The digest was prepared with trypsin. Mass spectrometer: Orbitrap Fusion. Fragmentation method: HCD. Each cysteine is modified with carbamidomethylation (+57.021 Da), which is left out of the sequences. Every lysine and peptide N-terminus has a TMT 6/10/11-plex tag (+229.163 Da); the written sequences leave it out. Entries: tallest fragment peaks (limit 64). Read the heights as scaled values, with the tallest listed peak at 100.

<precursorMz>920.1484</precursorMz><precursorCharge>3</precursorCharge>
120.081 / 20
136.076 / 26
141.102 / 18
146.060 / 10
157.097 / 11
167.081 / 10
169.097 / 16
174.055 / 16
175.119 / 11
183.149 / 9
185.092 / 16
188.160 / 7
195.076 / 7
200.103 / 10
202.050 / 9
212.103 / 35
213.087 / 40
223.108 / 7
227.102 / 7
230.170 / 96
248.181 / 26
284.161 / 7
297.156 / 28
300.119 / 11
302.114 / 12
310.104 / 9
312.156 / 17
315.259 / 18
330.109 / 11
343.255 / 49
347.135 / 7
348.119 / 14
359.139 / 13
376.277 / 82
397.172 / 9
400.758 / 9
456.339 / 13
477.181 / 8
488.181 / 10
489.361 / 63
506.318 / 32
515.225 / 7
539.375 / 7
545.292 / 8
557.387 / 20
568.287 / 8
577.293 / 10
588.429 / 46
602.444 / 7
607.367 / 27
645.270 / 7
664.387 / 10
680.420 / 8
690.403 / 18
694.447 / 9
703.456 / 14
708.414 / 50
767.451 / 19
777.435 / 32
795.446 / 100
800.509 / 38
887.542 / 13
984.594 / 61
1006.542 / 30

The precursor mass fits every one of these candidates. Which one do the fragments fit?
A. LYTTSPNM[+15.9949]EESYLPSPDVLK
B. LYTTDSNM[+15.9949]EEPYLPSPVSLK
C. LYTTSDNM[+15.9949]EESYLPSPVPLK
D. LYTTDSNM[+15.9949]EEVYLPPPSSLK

Option A. Matched b and y ions per candidate: 14 for A, 6 for B, 7 for C and 6 for D.

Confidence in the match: firm, 99%
Peak annotations:
- y1, 376.277
- y2, 489.361
- y3, 588.429
- y4, 703.456
- y5, 800.509
- y5++, 400.758
- y6, 887.542
- y7, 984.594
- b1, 343.255
- b2, 506.318
- b3, 607.367
- b4, 708.414
- b5, 795.446
- b7, 1006.542
- b4-H2O, 690.403
- b5-H2O, 777.435
- a1, 315.259
- a4, 680.420
- a5, 767.451
- int(SP-CO), 157.097
- int(SP-H2O), 167.081
- int(SP), 185.092
- int(PN), 212.103
- int(PD), 213.087
- int(SPD), 300.119
- int(PDV), 312.156
- int(PNM[+15.9949]), 359.139
- int(PSPD), 397.172
- int(PNM[+15.9949]E), 488.181
- Imm-Y, 136.076
- cleaved tag, 230.170